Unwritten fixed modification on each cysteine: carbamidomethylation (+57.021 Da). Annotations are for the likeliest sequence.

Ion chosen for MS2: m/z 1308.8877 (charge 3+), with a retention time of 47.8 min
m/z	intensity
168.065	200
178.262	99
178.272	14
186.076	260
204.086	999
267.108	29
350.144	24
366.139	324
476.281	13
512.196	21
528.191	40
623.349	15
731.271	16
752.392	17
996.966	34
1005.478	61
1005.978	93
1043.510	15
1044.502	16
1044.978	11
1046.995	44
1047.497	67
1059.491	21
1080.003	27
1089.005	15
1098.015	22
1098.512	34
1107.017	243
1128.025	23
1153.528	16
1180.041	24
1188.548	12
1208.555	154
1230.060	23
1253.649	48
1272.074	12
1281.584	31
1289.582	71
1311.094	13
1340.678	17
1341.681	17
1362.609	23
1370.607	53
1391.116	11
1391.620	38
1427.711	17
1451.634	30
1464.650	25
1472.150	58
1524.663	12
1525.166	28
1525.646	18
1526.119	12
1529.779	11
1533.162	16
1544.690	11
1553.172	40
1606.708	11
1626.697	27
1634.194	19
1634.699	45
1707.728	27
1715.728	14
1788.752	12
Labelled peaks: 476.281 is y4 | 623.349 is y5 +F | 752.392 is y6 +E | 1043.510 is y8 +QY | 1253.649 is y10 +PI | 1340.678 is y11 +S | 1427.711 is y12 +S | 267.108 is b2 +HE | 168.065 is ox HexNAc-2H2O | 186.076 is ox HexNAc-H2O | 204.086 is ox HexNAc | 366.139 is ox HexHexNAc | 512.196 is ox HexHexNAcFuc | 528.191 is ox Hex2HexNAc | 1005.478 is Y0++ | 1107.017 is Y1++ | 1180.041 is Y1+Fuc++ | 1208.555 is Y2++ | 1281.584 is Y2+Fuc++ | 1289.582 is Y3++ | 1451.634 is Y5++ | 1005.978 is Y0++ isotope | 1341.681 is y11 isotope
Call: HENTTSSPIQYEFSLTR, glycosylated (about 1915 Da of glycan, composition uncertain) [probable]
Observed mass: 3923.641 Da

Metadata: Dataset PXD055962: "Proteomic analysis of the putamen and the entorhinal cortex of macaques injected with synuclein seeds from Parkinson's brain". Experimental condition: organism: Papio (baboon). The protease here was trypsin. Mass spectrometer Orbitrap Fusion Lumos, fragmentation HCD.